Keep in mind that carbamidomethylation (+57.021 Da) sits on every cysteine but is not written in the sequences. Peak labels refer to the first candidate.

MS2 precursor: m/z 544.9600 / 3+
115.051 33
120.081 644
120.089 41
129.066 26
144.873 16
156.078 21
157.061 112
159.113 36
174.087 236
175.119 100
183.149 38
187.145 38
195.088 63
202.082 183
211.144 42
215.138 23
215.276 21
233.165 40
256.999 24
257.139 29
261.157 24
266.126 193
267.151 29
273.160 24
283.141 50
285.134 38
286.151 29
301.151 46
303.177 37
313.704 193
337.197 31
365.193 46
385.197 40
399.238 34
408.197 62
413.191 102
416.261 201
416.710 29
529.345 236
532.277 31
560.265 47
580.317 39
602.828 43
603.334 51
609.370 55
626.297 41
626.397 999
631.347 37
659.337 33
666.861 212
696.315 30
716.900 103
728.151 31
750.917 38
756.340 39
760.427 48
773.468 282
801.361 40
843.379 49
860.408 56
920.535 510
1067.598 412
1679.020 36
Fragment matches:
y1 +R: 175.12
y2 +Q: 303.18
y3 +L: 416.26
y4 +L: 529.35
y5 +P: 626.40
y5²⁺: 313.70
y6 +F: 773.47
y7 +F: 920.54
y8 +F: 1067.60
y9²⁺ +H: 602.83
y10²⁺ +G: 631.35
y11²⁺ +A: 666.86
b2 +NS: 202.08
b3 +V: 301.15
b8: 860.41
y2-NH3: 286.15
y3-NH3: 399.24
y5-NH3: 609.37
b3-H2O: 283.14
b7-NH3: 696.32
b8-NH3: 843.38
a2: 174.09
int(AG): 129.07
int(PL-CO): 183.15
int(GH): 195.09
int(PL): 211.14
int(HF-CO): 257.14
int(AGH): 266.13
int(HF): 285.13
int(VAGH): 365.19
int(AGHF): 413.19
imm(F): 120.08
y9²⁺ M+1: 603.33
Match: NSVAGHFFFPLLQR
How sure: confident
Elemental formula: C78H113N21O18; Calculated monoisotopic mass: 1631.8572 Da; Cleavages seen: 12 of 13; Taxon: Homo sapiens; Observed mass: 1631.858 Da; Residues the ladder does not order: N1-S2

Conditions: In terms of species, the sample is from Homo sapiens. Sample details: run type: fraction series; strain: Hep3B; material: cells; health: hepatocellular carcinoma; method: Q Exactive, data-dependent LC-MS/MS; fraction: fraction 23. Dissociation method: HCD.